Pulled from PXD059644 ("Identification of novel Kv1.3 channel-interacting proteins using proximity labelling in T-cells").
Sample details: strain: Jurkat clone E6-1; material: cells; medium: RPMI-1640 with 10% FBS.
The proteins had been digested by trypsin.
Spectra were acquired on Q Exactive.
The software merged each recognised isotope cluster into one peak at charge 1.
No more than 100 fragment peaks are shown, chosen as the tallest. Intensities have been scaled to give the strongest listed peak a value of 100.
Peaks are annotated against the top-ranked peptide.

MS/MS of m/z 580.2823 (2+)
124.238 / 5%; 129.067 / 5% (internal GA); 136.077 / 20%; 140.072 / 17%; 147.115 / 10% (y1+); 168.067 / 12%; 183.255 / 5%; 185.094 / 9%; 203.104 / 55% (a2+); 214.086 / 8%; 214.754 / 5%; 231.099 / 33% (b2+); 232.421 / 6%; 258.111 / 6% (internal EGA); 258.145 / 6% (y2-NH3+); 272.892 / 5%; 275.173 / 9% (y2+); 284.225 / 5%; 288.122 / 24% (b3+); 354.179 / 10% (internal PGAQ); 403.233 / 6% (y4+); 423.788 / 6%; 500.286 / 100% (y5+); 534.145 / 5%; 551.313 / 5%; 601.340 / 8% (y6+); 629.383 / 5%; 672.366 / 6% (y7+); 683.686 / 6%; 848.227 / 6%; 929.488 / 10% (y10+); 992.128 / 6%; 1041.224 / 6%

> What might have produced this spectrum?
TEGAEATPGAQK [99%]

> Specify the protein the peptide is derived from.
Gamma-interferon-inducible protein 16 (IFI16, Q16666), residues 117 to 128.

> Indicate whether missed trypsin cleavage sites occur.
None were missed.